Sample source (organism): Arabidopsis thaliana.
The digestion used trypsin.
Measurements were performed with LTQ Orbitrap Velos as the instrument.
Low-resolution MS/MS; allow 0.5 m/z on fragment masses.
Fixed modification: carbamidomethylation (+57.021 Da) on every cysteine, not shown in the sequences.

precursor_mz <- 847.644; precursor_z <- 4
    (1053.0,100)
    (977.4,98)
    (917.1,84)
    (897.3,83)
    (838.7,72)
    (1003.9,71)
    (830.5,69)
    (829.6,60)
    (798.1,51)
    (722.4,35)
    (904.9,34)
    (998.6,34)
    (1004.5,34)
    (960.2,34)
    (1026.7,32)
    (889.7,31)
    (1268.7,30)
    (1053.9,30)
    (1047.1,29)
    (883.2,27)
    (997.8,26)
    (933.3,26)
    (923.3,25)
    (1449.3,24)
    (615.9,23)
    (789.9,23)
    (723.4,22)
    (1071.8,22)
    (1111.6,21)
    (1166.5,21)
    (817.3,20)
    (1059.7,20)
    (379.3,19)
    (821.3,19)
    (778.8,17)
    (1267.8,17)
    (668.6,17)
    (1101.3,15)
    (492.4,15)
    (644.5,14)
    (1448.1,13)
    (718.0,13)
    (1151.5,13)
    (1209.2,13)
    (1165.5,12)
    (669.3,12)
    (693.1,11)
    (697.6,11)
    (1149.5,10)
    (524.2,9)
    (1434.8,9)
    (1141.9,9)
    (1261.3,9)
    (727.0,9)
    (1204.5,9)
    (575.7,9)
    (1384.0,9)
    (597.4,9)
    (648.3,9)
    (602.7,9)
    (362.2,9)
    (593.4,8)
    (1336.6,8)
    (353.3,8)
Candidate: ADDSGFQSN[Deamidated]NLWVGSLTPETTESDLTELFGR, 50%; or ADDSGFQ[Deamidated]SNNLWVGSLTPETTESDLTELFGR, 20%; or ADDSGFQSNN[Deamidated]LWVGSLTPETTESDLTELFGR, 10%
Precursor neutral mass: 3386.547 Da
Identified fragments (top candidate): 379.3 = y3 | 492.4 = y4 | 722.4 = y6 | 798.1 = y14++ | 897.3 = b17++ | 904.9 = y16++ | 923.3 = b9 | 977.4 = y18++ | 1026.7 = y19++ | 1111.6 = b21++ | 1149.5 = y10-NH3 | 1166.5 = y10 | 1267.8 = y11 | 1336.6 = b12 | 1384.0 = b26++